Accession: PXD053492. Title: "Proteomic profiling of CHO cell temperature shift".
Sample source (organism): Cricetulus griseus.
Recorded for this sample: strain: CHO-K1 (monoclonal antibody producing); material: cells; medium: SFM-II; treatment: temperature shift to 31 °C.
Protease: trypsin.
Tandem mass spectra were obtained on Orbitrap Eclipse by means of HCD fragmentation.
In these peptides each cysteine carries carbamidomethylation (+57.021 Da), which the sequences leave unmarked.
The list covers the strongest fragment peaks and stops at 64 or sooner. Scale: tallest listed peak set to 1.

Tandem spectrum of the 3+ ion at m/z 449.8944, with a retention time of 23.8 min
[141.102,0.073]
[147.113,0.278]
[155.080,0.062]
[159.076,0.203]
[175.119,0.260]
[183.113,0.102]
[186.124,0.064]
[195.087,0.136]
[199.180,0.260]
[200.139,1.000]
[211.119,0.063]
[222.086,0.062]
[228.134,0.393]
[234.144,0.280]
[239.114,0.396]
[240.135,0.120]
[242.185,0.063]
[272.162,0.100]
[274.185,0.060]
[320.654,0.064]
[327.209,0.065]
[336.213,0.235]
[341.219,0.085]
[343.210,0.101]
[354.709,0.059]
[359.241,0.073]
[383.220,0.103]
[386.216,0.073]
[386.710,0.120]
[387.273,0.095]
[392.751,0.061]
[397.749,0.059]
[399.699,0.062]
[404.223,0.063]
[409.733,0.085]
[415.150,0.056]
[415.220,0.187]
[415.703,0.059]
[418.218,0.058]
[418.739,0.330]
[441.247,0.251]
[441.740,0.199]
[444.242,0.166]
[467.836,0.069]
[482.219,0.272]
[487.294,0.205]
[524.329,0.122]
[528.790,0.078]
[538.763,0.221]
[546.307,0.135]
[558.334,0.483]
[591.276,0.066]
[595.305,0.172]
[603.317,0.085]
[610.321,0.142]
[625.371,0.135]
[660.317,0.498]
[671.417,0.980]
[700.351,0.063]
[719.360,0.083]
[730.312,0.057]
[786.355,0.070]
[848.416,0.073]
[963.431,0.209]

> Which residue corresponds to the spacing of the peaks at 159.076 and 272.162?
Spacing 113.086 -> leucine or isoleucine (L/I), residue mass 113.084.

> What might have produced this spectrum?
SALIDEKNQDSK
ID confidence: firm, 99%
Also possible: none

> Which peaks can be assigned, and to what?
147.113 = y1+ | 234.144 = y2+ | 591.276 = y5+ | 719.360 = y6+ | 848.416 = y7+ | 963.431 = y8+ | 482.219 = y8++ | 538.763 = y9++ | 595.305 = y10++ | 159.076 = b2+ | 272.162 = b3+ | 415.703 = y7-H2O++

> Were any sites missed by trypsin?
Yes, 1; the enzyme did not cut after K7.